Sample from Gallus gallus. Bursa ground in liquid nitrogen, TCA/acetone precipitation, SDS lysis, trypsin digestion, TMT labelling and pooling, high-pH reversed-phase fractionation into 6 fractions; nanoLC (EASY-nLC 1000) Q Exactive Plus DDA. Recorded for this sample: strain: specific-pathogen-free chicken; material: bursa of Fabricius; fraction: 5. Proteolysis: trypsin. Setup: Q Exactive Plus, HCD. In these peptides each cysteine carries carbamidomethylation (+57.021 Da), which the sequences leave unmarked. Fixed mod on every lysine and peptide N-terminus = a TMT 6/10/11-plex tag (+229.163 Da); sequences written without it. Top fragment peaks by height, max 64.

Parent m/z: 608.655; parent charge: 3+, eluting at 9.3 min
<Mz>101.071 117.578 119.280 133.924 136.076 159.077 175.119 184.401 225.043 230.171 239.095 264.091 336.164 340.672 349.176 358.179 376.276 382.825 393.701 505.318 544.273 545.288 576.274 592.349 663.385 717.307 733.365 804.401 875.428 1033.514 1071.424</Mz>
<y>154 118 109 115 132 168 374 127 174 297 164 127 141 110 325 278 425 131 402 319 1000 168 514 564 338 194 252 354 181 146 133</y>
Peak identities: Q immonium (101.07); whole tag (230.17); y1 (376.28); y2 (505.32); b3 (545.29); y3 (592.35); y4 (663.39); b5 (733.37); b6 (804.40); b9 (1033.51)
Best hit: NSNTSAASAQASEK
Confidence in the match: very strong
Alternatives: none close
Mods: only the fixed ones; Molecular formula: C68[13C]8H128N20[15N]2O29; Explained intensity: 38%; Cleavages seen: 8 of 13; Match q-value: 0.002; Source protein: MAX gene-associated protein (MGA, A0A8V0ZDP0); Position in protein: 2830-2843; Measured neutral mass: 1822.943 Da